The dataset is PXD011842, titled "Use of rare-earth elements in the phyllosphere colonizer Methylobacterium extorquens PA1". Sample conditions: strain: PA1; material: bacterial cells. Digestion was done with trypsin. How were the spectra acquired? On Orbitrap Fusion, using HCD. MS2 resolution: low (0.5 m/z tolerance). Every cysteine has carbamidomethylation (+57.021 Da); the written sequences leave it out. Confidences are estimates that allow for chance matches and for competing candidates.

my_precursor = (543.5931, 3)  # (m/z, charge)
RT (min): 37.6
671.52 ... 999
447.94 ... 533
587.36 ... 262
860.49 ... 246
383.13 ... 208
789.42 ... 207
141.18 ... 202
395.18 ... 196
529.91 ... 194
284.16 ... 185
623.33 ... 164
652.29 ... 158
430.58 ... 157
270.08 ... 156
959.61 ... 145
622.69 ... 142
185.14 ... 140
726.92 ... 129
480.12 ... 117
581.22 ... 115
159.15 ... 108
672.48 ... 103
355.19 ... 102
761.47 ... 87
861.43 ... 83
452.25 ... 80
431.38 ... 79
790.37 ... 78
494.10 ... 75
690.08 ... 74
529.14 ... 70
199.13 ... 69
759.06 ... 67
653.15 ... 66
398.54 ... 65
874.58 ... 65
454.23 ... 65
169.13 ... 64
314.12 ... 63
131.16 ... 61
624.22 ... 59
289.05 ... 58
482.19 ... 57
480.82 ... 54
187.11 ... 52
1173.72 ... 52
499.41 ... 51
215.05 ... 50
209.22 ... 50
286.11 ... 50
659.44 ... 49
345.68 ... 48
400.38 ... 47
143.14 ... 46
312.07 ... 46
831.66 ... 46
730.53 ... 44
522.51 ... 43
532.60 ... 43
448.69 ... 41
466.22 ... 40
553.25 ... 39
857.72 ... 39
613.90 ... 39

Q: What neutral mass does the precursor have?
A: Taking the proton mass 1.00728 off the m/z and then multiplying by 3 gives 1627.757 Da.

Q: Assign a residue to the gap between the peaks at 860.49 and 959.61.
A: Gap of 99.12 observed, consistent with residue mass 99.07 for valine (V).

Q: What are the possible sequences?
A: ASEPADVVAHAEYGGR (confidence 99%)

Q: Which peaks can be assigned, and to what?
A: y(4) at 452.25, y(5) at 581.22, y(6) at 652.29, y(7) at 789.42, y(7)²⁺ at 395.18, y(8) at 860.49, y(8)²⁺ at 430.58, y(9) at 959.61, y(10)²⁺ at 529.91, y(11) at 1173.72, y(11)²⁺ at 587.36, y(12)²⁺ at 622.69, y(13)²⁺ at 671.52, y(13)³⁺ at 447.94, b(2) at 159.15, y(14)-H2O²⁺ at 726.92, b(2)-H2O at 141.18, b(3)-H2O at 270.08, b(6)-H2O at 553.25, a(2) at 131.16, y(9)²⁺ or b(10)-H2O²⁺ at 480.12, y(6) M+1 at 653.15, y(7) M+1 at 790.37, y(8) M+1 at 861.43

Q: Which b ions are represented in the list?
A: b2.

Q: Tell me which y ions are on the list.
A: y4, y5, y6, y7, y8, y9, y10, y11, y12 and y13.